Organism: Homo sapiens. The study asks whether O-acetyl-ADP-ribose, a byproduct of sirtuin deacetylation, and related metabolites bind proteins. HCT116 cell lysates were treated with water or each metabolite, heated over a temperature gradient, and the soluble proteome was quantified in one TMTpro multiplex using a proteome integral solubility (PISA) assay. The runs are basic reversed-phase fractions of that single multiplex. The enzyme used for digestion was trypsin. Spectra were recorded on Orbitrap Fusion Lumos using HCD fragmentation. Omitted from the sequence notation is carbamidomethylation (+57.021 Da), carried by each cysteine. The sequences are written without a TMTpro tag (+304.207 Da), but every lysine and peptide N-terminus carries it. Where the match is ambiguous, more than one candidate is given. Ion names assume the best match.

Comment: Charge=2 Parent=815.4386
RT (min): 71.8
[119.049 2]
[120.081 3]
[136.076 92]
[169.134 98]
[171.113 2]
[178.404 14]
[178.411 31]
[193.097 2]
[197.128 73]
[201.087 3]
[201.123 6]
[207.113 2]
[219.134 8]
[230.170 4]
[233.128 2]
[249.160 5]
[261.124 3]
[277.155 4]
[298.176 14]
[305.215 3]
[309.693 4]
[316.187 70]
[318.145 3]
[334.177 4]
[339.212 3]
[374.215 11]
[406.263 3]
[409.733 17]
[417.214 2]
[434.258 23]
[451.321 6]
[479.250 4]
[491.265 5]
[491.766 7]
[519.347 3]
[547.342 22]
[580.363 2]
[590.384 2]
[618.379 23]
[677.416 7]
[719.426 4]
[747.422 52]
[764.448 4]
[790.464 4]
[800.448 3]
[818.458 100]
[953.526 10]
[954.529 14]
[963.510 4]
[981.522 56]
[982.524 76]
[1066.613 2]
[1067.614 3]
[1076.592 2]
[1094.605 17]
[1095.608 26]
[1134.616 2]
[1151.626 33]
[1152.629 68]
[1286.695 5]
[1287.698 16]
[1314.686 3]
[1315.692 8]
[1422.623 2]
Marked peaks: y2 = 219.134; y3 = 316.187; y4 = 479.250; b1 = 434.258; b2 = 547.342; b3 = 618.379; b4 = 747.422; b5 = 818.458; b6 = 981.522; b7 = 1094.605; b8 = 1151.626; b9 = 1314.686; y2-H2O = 201.123; y3-H2O = 298.176; b5-H2O = 800.448; b6-H2O = 963.510; b7-H2O = 1076.592; a1 = 406.263; a2 = 519.347; a3 = 590.384; a4 = 719.426; a5 = 790.464; a6 = 953.526; a7 = 1066.613; a9 = 1286.695; int PV-CO = 169.134; int LG = 171.113; int PV = 197.128; int AE = 201.087; int YP-CO = 233.128; int YL-CO = 249.160; int YP = 261.124; int YL = 277.155; int GYP = 318.145; int YLG = 334.177; int GYPV = 417.214; Y immonium = 136.076; cleaved tag = 305.215
Best hit: EIAEAYLGYPVT - high
Modifications: only the fixed ones | Formula: C70[13C]7H117N13[15N]2O23 | Calculated monoisotopic mass: 1628.8622 Da | Intensity explained: 69% | Bonds covered: 10 of 11 | Source protein: Heat shock 70 kDa protein 1A (HSPA1A, P0DMV8) | Organism: Homo sapiens | Precursor neutral mass: 1628.863 Da | Peptide ends: one end was not made by the enzyme